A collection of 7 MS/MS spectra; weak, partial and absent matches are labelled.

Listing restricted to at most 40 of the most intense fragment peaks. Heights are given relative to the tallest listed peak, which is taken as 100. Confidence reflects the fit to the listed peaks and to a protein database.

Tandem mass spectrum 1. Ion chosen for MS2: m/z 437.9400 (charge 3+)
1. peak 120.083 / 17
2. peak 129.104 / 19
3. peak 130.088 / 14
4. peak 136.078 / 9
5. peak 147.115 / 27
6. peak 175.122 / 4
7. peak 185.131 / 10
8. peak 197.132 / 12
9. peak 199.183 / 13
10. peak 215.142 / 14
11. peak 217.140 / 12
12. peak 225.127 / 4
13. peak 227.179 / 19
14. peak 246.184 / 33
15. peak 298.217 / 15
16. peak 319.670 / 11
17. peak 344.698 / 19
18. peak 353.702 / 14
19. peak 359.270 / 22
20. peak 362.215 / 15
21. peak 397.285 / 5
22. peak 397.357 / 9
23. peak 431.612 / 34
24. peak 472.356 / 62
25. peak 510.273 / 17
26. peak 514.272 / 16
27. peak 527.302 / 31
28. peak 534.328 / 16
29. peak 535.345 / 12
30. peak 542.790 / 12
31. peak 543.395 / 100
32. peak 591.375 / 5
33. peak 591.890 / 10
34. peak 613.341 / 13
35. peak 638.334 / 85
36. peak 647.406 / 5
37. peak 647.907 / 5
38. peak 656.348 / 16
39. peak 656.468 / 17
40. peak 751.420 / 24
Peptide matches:
1. Q[+0.9840]LREQIALLVK | favoured, 80%
2. QLREQIALLVK as its M+1 isotope | outside chance, 15%
The extra dalton could be deamidation or an isotope peak.
Precursor neutral mass: 1310.798 Da
Matched peaks for the leading candidate: 129.104 is y1-H2O; 130.088 is y1-NH3; 147.115 is y1; 185.131 is int. IA; 199.183 is int. LL-CO; 215.142 is a2; 225.127 is b2-H2O; 227.179 is int. LL; 246.184 is y2; 298.217 is int. IAL; 319.670 is b5-H2O++; 359.270 is y3; 397.285 is int. ALLV; 472.356 is y4; 510.273 is b4-H2O; 527.302 is int. LREQ; 535.345 is y9++; 543.395 is y5; 591.890 is y10++; 638.334 is b5-H2O; 656.348 is b5; 751.420 is b6-H2O

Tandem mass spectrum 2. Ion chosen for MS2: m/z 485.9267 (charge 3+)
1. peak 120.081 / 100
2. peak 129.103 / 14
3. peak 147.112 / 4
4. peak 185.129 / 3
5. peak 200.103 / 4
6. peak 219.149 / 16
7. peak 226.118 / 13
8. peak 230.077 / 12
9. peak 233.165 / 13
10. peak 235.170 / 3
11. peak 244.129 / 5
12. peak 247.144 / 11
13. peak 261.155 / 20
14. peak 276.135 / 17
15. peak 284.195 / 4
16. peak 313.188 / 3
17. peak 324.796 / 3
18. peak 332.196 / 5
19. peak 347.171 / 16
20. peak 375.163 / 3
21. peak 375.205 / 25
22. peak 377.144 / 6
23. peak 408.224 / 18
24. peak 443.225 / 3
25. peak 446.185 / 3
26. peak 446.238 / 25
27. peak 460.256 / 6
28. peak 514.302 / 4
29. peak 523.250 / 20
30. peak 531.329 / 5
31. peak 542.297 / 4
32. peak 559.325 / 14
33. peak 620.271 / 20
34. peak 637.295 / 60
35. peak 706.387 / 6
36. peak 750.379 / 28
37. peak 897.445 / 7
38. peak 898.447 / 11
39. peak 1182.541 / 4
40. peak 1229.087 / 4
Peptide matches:
1. VFQALFLNDFNK | secure, 99%
Cleavages seen: 10 of 11; Precursor neutral mass: 1454.758 Da
Matched peaks: 120.081 is imm. F; 129.103 is y1-H2O; 147.112 is y1; 185.129 is int. AL; 200.103 is int. QA; 219.149 is a2; 230.077 is int. ND; 244.129 is y2-NH3; 247.144 is b2; 261.155 is y2; 276.135 is int. FQ; 313.188 is int. QAL; 332.196 is int. ALF; 347.171 is int. FQA; 375.205 is b3; 377.144 is int. NDF; 408.224 is y3; 446.238 is b4; 460.256 is int. FQAL; 523.250 is y4; 531.329 is a5; 542.297 is b5-NH3; 559.325 is b5; 620.271 is y5-NH3; 637.295 is y5; 706.387 is b6; 750.379 is y6; 897.445 is y7

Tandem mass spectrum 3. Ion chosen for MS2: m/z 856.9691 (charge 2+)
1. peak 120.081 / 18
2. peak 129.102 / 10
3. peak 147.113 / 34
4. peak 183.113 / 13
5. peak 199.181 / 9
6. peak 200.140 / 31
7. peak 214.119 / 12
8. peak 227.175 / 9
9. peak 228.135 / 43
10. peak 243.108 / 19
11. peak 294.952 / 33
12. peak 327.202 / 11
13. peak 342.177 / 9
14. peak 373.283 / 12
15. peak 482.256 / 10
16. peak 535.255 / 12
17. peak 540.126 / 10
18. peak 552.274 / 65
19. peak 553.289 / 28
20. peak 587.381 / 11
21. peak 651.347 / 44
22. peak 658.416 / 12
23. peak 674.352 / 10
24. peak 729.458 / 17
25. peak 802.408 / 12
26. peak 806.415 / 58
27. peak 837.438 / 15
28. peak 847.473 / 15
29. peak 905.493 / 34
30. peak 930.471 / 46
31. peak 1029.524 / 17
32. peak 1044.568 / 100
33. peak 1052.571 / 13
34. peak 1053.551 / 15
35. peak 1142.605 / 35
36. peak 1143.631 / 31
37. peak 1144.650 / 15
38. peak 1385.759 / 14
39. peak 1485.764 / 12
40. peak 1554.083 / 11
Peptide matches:
1. QVVNQVWEAADVLIK as its M+1 isotope | probable, 85%
Cleavages seen: 9 of 14; Precursor neutral mass: 1711.924 Da (M+1 peak)
Matched peaks: 129.102 is y1-H2O; 147.113 is y1; 199.181 is int. LI-CO; 200.140 is a2; 214.119 is int. VN; 227.175 is int. LI; 228.135 is b2; 243.108 is int. NQ; 327.202 is b3; 342.177 is int. VNQ; 373.283 is y3; 552.274 is b5-NH3; 587.381 is y5; 651.347 is b6-NH3; 658.416 is y6; 729.458 is y7; 837.438 is b7-NH3; 847.473 is precursor-H2O++; 1044.568 is y9; 1143.631 is y10; 1385.759 is y12

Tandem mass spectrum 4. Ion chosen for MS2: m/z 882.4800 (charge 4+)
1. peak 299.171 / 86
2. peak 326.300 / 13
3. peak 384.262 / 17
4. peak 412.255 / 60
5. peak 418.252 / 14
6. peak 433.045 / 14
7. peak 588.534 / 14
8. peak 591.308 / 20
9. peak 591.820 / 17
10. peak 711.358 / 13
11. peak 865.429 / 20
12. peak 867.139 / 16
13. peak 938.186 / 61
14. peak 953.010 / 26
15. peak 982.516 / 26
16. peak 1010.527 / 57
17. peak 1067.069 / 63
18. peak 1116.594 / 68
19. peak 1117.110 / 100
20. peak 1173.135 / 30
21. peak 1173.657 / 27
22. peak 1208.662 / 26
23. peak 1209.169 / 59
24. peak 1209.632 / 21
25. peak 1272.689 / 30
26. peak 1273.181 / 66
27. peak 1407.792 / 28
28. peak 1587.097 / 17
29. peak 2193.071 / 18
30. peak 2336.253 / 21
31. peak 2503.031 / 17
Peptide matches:
1. GVAALTSDPAVQAIVLDTASDVLDKASSLIEEAKK as its M+1 isotope | probable, 90%
Cleavages seen: 9 of 34; Precursor neutral mass: 3525.891 Da (M+1 peak)
Matched peaks: 299.171 is b4; 384.262 is a5; 412.255 is b5; 865.429 is b10-H2O; 953.010 is y18++; 982.516 is b11; 1010.527 is y19++; 1067.069 is y20++; 1116.594 is y21++; 1173.135 is y22++; 1208.662 is y23++; 1209.169 is y23++ isotope; 1272.689 is y24++; 1273.181 is y24++ isotope

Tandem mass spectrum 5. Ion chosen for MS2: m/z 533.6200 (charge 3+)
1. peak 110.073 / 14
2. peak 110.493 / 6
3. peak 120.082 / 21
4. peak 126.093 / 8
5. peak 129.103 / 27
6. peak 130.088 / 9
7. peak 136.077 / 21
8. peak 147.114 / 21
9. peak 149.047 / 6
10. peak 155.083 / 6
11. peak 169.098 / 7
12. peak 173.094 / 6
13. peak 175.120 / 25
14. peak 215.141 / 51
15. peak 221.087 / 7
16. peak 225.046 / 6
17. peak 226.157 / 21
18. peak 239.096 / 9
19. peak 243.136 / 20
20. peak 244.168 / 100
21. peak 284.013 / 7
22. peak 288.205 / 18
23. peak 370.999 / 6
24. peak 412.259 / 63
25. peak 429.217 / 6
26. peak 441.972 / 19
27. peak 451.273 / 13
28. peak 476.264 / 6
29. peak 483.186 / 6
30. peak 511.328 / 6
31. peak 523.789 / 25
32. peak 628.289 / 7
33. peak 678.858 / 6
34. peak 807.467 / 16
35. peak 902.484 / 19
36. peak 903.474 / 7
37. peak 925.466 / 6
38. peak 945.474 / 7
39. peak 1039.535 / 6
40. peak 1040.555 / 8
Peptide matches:
1. [+42.0106]-IEFKHGGNYVPAPK | favoured, 75%
2. IEFK[+42.0106]HGGNYVPAPK | outside chance, 25%
Positional isomers that this scan does not fully resolve.
Precursor neutral mass: 1597.838 Da
Matched peaks for the leading candidate: 110.073 is imm. H; 120.082 is imm. F; 129.103 is y1-H2O; 130.088 is y1-NH3; 136.077 is imm. Y; 147.114 is y1; 169.098 is int. PA; 226.157 is y2-H2O; 244.168 is y2; 412.259 is y4; 511.328 is y5; 902.484 is y9; 925.466 is b8; 1039.535 is y10

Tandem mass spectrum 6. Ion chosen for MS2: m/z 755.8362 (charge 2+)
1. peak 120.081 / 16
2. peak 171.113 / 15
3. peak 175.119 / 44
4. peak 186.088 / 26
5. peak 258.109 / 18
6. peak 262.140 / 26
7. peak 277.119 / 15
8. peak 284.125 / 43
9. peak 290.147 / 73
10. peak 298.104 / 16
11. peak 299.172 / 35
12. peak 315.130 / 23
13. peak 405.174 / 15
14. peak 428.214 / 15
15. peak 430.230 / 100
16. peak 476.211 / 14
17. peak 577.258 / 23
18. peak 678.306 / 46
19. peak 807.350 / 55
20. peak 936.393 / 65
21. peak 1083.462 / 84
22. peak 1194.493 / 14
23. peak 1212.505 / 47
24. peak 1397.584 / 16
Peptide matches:
1. LGQEFEETTADN[+0.9840]R | secure, 99%
Cleavages seen: 12 of 12; Precursor neutral mass: 1509.658 Da
Matched peaks: 120.081 is imm. F; 171.113 is b2; 175.119 is y1; 186.088 is int. GQ; 258.109 is int. QE; 277.119 is int. EF; 290.147 is y2; 299.172 is b3; 315.130 is int. GQE; 405.174 is y3; 428.214 is b4; 476.211 is y4; 577.258 is y5; 678.306 is y6; 807.350 is y7; 936.393 is y8; 1083.462 is y9; 1194.493 is y10-H2O; 1212.505 is y10; 1397.584 is y12

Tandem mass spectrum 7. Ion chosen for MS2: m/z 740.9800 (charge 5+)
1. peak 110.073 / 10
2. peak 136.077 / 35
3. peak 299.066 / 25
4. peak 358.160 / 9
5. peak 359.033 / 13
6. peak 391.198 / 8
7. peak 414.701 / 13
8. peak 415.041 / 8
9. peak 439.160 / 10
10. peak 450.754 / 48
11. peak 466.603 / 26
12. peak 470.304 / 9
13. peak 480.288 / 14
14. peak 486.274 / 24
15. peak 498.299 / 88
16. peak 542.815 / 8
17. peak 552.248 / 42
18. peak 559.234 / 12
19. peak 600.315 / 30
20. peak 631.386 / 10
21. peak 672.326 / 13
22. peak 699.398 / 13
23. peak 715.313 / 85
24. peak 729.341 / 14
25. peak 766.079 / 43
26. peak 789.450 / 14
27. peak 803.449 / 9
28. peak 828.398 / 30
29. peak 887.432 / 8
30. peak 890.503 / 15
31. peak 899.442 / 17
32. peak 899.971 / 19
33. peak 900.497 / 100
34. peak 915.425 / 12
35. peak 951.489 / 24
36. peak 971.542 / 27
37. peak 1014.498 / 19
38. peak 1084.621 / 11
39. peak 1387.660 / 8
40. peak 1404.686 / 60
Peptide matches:
1. QFYHLGWVTGTGGGISLKHGDEIYIAPSGVQKER | uncertain, 60%
Precursor neutral mass: 3699.864 Da
Matched peaks: 110.073 is imm. H; 136.077 is imm. Y; 439.160 is int. HGDE; 450.754 is y8++; 486.274 is y9++; 542.815 is y10++; 559.234 is b4-NH3; 600.315 is y16+++; 672.326 is b5-NH3; 729.341 is b6-NH3; 803.449 is y7; 899.971 is y16++; 900.497 is y8; 915.425 is b7-NH3; 971.542 is y9; 1014.498 is b8-NH3; 1084.621 is y10; 1387.660 is b13-NH3; 1404.686 is b13

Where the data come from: organism=Homo sapiens. Proteolysis was carried out with trypsin. Fragmentation by HCD.